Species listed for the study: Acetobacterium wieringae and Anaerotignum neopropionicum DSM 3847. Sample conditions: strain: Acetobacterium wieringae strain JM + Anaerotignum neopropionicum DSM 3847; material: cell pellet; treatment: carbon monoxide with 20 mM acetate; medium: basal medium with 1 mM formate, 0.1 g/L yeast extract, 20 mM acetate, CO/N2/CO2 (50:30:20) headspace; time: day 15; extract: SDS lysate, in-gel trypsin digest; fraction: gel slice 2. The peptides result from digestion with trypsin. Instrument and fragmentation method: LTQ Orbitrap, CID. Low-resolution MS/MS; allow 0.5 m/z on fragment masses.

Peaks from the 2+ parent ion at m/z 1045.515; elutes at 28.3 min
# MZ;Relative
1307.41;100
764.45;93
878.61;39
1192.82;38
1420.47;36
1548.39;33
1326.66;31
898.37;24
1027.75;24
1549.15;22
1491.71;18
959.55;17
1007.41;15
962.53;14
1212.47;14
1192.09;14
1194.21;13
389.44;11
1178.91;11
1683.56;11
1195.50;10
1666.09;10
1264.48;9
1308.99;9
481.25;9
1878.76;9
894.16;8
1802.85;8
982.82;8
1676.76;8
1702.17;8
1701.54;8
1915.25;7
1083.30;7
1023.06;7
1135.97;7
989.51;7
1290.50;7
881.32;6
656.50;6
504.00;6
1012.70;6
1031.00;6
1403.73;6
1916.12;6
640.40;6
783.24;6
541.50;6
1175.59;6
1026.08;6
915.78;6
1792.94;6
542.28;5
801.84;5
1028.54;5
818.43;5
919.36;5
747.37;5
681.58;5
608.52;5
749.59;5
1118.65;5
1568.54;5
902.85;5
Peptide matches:
  TALQQGAIDGQENPYDTIR (99%)
Calculated monoisotopic mass: 2089.0076 Da
Share of listed intensity explained: 67%
Cleavages seen: 14 of 18
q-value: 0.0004
Neutral mass: 2089.015 Da
Order taken from the database: T1-A2, G10-Q11, P14-Y15, I18-R19
Explained peaks: 1307.41 y11, 764.45 y6, 878.61 y7, 1192.82 y10, 1420.47 y12, 1548.39 y14, 1326.66 b13, 898.37 b9, 1491.71 y13, 959.55 y17^2, 1007.41 y8, 1212.47 b12, 389.44 y3, 1683.56 b16-18, 1195.50 b12-17, 894.16 y16-18^2, 1802.85 b17, 1676.76 y15, 1701.54 b16, 989.51 y8-18, 1290.50 y11-17, 881.32 b9-17, 504.00 y4, 1403.73 y12-17, 783.24 b8, 1175.59 y10-17, 747.37 y6-17, 1568.54 b15-18, 902.85 y16^2